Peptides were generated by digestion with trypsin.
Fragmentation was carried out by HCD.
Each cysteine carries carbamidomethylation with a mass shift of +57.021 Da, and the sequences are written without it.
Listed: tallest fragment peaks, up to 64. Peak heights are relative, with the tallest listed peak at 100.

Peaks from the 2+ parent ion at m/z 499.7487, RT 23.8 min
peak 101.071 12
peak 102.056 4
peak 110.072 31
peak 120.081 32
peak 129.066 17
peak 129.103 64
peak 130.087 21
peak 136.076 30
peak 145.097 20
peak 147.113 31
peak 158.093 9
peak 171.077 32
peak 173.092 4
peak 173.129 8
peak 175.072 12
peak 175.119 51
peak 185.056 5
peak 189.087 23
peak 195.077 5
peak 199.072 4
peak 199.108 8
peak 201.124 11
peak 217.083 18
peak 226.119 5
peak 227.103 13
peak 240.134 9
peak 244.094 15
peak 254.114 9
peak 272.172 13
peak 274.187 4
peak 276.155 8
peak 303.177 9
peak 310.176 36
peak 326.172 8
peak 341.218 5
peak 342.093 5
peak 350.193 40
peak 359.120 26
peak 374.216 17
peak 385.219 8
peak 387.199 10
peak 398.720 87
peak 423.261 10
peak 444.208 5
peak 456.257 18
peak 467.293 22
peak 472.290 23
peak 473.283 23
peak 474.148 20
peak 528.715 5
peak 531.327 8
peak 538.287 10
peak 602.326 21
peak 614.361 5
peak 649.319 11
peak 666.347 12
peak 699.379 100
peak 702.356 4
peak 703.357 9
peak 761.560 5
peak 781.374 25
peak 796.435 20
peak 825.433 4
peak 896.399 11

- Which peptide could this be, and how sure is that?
  DSPPEVAGAR, probability 99%

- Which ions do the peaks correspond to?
  102.056 imm. E, 158.093 y1-NH3, 175.072 a2, 175.119 y1, 185.056 b2-H2O, 303.177 y3, 326.172 internal-PEV, 350.193 y7++, 374.216 y4, 398.720 y8++, 456.257 y5-NH3, 473.283 y5, 602.326 y6, 699.379 y7, 796.435 y8
Another precursor seems to contribute: TDDQDIYK (2+, m/z 499.23): 147.113 y1, 217.083 b2, 310.176 y2, 423.261 y3, 538.287 y4, 666.347 y5, 781.374 y6, 896.399 y7